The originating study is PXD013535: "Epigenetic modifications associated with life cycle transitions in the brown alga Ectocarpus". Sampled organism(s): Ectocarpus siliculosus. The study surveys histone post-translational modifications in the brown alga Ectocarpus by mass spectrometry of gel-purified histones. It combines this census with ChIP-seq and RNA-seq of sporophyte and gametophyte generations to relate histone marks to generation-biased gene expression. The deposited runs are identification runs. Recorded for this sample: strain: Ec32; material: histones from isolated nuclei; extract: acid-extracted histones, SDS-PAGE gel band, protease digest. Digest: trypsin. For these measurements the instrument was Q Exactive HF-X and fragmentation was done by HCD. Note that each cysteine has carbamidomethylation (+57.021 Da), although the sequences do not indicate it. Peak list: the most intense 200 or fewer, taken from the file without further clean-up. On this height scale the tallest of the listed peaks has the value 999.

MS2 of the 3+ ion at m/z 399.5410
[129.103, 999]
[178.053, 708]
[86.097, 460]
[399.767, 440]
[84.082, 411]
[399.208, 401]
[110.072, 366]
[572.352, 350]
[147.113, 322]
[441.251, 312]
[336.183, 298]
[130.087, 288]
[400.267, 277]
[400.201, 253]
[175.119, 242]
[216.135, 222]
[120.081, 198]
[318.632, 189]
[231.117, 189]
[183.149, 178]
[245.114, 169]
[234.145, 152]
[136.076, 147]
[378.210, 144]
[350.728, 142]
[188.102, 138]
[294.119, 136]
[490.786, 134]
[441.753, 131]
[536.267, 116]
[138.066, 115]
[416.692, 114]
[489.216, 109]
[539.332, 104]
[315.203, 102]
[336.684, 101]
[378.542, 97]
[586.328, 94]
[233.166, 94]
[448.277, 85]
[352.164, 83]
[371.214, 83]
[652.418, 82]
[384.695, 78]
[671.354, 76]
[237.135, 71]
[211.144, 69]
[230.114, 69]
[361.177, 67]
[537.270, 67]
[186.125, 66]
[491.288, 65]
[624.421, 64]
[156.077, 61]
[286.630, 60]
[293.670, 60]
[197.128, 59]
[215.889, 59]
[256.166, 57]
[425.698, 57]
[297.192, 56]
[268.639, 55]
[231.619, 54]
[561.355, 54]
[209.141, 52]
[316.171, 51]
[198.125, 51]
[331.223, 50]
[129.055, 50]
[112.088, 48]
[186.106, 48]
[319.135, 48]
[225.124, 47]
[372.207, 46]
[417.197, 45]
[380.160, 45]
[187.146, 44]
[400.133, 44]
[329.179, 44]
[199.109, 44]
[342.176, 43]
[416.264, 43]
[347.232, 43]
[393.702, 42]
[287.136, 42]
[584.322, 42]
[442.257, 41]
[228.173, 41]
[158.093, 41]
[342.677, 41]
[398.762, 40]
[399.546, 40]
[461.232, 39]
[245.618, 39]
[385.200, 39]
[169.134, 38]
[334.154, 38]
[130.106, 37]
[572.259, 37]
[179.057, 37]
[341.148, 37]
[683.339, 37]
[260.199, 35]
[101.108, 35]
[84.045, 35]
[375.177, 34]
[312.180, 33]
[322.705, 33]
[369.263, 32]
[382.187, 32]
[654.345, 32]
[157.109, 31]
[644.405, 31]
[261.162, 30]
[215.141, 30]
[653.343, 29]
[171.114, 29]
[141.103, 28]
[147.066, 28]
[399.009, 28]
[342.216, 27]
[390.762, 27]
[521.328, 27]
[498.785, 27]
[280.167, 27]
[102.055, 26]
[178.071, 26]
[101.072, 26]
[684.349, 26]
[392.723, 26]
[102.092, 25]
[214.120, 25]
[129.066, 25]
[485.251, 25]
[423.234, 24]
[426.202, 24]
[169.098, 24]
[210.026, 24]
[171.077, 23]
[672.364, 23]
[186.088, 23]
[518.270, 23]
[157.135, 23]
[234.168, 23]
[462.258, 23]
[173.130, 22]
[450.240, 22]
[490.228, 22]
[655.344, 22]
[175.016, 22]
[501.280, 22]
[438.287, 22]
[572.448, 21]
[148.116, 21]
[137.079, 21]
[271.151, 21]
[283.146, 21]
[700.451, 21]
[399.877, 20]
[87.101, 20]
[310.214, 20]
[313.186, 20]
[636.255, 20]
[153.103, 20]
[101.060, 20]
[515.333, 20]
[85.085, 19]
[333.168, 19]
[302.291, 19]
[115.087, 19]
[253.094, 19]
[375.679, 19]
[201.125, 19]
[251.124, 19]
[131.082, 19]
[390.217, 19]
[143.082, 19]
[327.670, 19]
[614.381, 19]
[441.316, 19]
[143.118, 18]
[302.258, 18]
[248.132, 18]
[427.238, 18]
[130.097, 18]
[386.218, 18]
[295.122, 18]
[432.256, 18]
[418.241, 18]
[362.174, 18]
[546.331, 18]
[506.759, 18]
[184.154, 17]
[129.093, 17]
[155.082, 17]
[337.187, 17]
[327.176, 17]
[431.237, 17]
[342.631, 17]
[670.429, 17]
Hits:
#1 HVDHM(ox)ITLSK 0.99
Share of listed intensity explained: 33%; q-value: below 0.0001; From protein: Large ribosomal subunit protein bL17c (Esi_0063_0061, D7G590); Position in protein: 112-121; Precursor neutral mass: 1195.601 Da; Stretches of unproven order: H1-V2
What each peak is:
  84.082 imm. K-NH3
  85.085 imm. K-NH3 isotope
  86.097 imm. L/I
  87.101 imm. L/I isotope
  101.108 imm. K
  110.072 imm. H
  129.103 y1-H2O
  130.087 y1-NH3
  130.106 y1-H2O isotope
  147.113 y1
  148.116 y1 isotope
  209.141 a2
  216.135 y2-H2O
  234.145 y2
  237.135 b2
  245.114 b4++
  245.618 b4++ isotope
  318.632 b5++
  319.135 b5++ isotope
  334.154 b3-H2O
  347.232 y3
  352.164 b3
  362.174 internal M(ox)IT
  375.177 b6++
  375.679 b6++ isotope
  378.210 p-CH4SO+++
  378.542 p-CH4SO+++ isotope
  416.692 b7-H2O++
  417.197 b7-H2O++ isotope
  423.234 y7++
  425.698 b7++
  426.202 b7++ isotope
  448.277 y4
  489.216 b4
  572.259 b5-CH4SO
  636.255 b5